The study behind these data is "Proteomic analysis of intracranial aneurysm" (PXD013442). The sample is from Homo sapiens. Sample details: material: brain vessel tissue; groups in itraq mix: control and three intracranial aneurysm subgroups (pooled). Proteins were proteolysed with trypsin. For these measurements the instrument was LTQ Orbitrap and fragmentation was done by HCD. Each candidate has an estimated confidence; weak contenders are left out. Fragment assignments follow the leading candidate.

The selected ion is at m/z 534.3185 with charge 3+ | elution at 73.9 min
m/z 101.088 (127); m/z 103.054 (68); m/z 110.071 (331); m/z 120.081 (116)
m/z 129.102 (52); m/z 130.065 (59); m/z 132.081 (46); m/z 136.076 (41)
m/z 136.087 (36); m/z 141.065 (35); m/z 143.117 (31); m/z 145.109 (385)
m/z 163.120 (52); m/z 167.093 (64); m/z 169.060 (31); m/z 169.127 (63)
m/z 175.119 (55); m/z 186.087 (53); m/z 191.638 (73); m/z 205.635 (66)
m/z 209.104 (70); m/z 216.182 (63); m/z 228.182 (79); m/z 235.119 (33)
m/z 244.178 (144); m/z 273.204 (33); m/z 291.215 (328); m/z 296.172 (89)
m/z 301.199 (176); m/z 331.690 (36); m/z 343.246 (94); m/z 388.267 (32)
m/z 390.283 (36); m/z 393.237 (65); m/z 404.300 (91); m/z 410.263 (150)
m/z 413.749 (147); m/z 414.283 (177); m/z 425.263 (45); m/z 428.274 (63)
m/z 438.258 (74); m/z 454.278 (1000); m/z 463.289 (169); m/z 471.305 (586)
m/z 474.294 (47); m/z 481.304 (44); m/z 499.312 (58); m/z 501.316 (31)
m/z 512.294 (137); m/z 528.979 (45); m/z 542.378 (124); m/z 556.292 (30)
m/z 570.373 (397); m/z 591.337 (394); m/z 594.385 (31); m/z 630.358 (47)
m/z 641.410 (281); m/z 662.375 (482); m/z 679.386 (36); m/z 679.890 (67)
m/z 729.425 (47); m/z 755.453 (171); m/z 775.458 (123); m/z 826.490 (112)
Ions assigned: {"imm. H": 110.07, "imm. Y": 136.08, "whole tag": 145.11, "int(AN)": 186.09, "int(AH)": 209.10, "a1": 216.18, "b1": 244.18, "y3²⁺": 296.17, "y4²⁺": 331.69, "b2": 343.25, "int(HK[iTRAQ4plex])": 410.26, "b3": 414.28, "y2": 454.28, "b4": 471.31, "int(AHK[iTRAQ4plex])": 481.30, "a5": 542.38, "b5": 570.37, "y3": 591.34, "int(LAHK[iTRAQ4plex])": 594.39, "b6": 641.41, "y4": 662.38, "y12²⁺": 679.39, "b7": 755.45, "y5": 775.46, "b8": 826.49}
Interpretation: [iTRAQ4plex]-VVAGVANALAHK[iTRAQ4plex]Y, probability 99%
Mods: an iTRAQ 4-plex tag on the N-terminus and an iTRAQ 4-plex tag on K12 | Formula: C68[13C]6H121N19[15N]2O18 | Calculated monoisotopic mass: 1599.9340 Da | Intensity explained: 65% | Bond coverage: 11 of 12 | Specificity: one end was not made by the enzyme | Order not fixed by the main ion series: K12-Y13